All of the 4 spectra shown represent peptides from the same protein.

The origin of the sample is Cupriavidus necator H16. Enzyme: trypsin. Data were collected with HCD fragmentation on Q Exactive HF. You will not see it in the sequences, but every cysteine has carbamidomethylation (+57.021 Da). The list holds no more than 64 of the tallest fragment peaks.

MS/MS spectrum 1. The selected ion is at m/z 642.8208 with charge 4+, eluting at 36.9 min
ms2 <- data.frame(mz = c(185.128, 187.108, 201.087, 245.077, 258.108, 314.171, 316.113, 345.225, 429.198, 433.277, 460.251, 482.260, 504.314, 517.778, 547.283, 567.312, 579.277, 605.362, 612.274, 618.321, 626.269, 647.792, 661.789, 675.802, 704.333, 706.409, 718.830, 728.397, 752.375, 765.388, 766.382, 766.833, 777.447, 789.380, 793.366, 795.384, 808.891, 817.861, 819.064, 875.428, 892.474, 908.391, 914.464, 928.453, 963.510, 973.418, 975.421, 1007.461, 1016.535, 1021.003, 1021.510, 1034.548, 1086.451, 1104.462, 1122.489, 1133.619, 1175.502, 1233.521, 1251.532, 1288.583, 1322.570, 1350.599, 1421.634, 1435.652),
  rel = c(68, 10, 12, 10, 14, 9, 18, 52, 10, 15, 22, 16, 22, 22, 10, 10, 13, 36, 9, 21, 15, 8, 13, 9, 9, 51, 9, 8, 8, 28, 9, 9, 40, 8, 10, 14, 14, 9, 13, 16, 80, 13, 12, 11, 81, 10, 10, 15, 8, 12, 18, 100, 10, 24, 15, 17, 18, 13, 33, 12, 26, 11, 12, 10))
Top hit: LAEDVDVSRGDMFVAADATTASAKK [confident, 99%]
Fragment annotation: 185.128 = b(2) | 187.108 = int. VS | 201.087 = int. AE | 245.077 = int. ED | 258.108 = int. AAD | 314.171 = b(3) | 316.113 = int. AED | 429.198 = b(4) | 433.277 = y(4) | 482.260 = y(10)^2 | 504.314 = y(5) | 517.778 = y(11)^2 | 567.312 = y(12)^2 | 579.277 = b(11)^2 | 605.362 = y(6) | 706.409 = y(7) | 752.375 = y(22)^3 | 777.447 = y(8) | 795.384 = y(23)^3 | 819.064 = y(24)^3 | 892.474 = y(9) | 963.510 = y(10) | 1016.535 = y(11)-H2O | 1021.003 = y(20)^2 | 1021.510 = y(20)^2+i | 1034.548 = y(11) | 1133.619 = y(12) | 1288.583 = b(12) | 1435.652 = b(13)

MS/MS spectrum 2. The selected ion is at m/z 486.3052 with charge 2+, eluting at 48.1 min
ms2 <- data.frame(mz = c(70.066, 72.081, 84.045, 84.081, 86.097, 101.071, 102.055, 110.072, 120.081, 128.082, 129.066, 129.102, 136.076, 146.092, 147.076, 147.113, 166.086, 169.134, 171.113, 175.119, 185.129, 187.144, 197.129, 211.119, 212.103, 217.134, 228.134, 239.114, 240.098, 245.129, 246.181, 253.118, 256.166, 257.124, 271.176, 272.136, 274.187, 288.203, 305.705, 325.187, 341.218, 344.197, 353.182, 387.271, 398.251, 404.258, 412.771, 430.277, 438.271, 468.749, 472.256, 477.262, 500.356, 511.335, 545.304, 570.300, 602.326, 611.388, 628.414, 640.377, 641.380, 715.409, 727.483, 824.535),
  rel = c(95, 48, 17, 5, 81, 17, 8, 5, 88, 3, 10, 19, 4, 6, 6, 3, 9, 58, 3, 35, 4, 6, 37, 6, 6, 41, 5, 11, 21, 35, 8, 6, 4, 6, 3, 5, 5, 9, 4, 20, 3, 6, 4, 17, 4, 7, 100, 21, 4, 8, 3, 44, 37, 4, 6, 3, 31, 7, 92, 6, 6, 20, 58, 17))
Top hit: FPVQLVIR [confident, 99%]
Fragment annotation: 70.066 = imm. P | 72.081 = imm. V | 84.045 = imm. Q-NH3 | 86.097 = imm. L/I | 101.071 = imm. Q | 120.081 = imm. F | 169.134 = int. PV-CO | 175.119 = y(1) | 197.129 = int. PV | 217.134 = a(2) | 228.134 = int. VQ | 245.129 = b(2) | 271.176 = y(2)-NH3 | 288.203 = y(2) | 325.187 = int. PVQ | 341.218 = int. VQL | 344.197 = b(3) | 387.271 = y(3) | 404.258 = y(7)-NH3^2 | 412.771 = y(7)^2 | 438.271 = int. PVQL | 472.256 = b(4) | 500.356 = y(4) | 611.388 = y(5)-NH3 | 628.414 = y(5) | 727.483 = y(6) | 824.535 = y(7)

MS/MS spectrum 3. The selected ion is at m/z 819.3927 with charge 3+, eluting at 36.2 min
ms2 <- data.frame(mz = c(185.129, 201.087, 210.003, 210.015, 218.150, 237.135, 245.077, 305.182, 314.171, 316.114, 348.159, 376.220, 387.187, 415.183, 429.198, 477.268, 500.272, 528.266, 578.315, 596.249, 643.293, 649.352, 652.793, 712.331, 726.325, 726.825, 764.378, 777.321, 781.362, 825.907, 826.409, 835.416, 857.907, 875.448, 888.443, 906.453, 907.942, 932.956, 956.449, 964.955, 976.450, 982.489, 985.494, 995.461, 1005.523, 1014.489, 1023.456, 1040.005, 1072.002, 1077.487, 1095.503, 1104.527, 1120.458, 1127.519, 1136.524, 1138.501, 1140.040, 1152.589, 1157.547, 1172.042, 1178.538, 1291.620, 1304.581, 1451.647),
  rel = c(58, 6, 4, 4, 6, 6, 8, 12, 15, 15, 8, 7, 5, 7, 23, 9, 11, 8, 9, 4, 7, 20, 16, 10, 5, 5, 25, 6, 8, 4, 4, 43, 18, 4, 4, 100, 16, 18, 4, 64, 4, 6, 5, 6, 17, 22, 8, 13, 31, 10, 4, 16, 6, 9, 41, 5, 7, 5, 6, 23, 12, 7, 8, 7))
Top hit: LAEDVDVSRGDM(+15.99)FVAADATTASAK [confident, 99%]
Fragment annotation: 185.129 = b(2) | 201.087 = int. AE | 218.150 = y(2) | 245.077 = int. ED | 305.182 = y(3) | 314.171 = b(3) | 316.114 = int. AED | 376.220 = y(4) | 415.183 = int. AEDV | 429.198 = b(4) | 477.268 = y(5) | 500.272 = a(5) | 528.266 = b(5) | 578.315 = y(6) | 643.293 = b(6) | 649.352 = y(7) | 652.793 = b(12)^2 | 726.325 = b(13)^2 | 726.825 = b(13)^2+i | 764.378 = y(8) | 825.907 = y(17)-CH4SO^2 | 826.409 = y(17)-CH4SO^2+i | 835.416 = y(9) | 857.907 = y(17)^2 | 888.443 = y(10)-H2O | 906.453 = y(10) | 932.956 = y(19)-CH4SO^2 | 956.449 = y(19)-NH3^2 | 964.955 = y(19)^2 | 982.489 = y(20)-CH4SO^2 | 985.494 = b(9) | 1005.523 = y(11) | 1014.489 = y(20)^2 | 1040.005 = y(21)-CH4SO^2 | 1072.002 = y(21)^2 | 1104.527 = y(22)-CH4SO^2 | 1127.519 = y(22)-H2O^2 | 1136.524 = y(22)^2 | 1140.040 = y(23)-CH4SO^2 | 1152.589 = y(12) | 1157.547 = b(11) | 1172.042 = y(23)^2 | 1304.581 = b(12) | 1451.647 = b(13)

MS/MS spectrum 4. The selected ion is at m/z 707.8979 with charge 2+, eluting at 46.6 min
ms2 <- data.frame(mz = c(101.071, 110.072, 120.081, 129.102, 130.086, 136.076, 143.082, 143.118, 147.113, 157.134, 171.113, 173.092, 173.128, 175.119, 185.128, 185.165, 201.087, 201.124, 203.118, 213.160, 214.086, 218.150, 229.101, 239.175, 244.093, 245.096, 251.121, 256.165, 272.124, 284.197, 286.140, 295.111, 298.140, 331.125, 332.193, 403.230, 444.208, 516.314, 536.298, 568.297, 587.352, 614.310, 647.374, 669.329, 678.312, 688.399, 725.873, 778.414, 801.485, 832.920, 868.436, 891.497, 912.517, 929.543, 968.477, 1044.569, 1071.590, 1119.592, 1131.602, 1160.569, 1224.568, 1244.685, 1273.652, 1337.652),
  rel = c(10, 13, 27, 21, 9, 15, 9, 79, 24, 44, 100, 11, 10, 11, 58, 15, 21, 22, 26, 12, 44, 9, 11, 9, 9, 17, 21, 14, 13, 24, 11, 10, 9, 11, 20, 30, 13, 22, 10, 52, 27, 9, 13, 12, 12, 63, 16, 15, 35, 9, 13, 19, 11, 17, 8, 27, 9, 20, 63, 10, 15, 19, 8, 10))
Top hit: AVLSDQLTALANAK [confident, 99%]
Fragment annotation: 101.071 = imm. Q | 129.102 = y(1)-H2O | 130.086 = y(1)-NH3 | 143.118 = a(2) | 147.113 = y(1) | 157.134 = int. AL-CO | 171.113 = b(2) | 173.092 = int. TA | 185.128 = int. AL | 185.165 = int. VL-CO | 201.124 = y(2)-NH3 | 213.160 = int. VL | 218.150 = y(2) | 244.093 = int. DQ | 256.165 = int. ALA | 284.197 = b(3) | 331.125 = int. SDQ | 332.193 = y(3) | 403.230 = y(4) | 444.208 = int. LSDQ | 516.314 = y(5) | 587.352 = y(6) | 614.310 = b(6) | 688.399 = y(7) | 801.485 = y(8) | 912.517 = y(9)-NH3 | 929.543 = y(9) | 1044.569 = y(10) | 1131.602 = y(11) | 1244.685 = y(12)

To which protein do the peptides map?
sulfate adenylyltransferase (cysN1, Q0K7F0).

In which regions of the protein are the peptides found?
AVLSDQLTALANAK (36-49), FPVQLVIR (239-246), LAEDVDVSRGDMFVAADATTASAK (307-330), LAEDVDVSRGDMFVAADATTASAKK (307-331).

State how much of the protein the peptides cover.
47/434 residues (11%).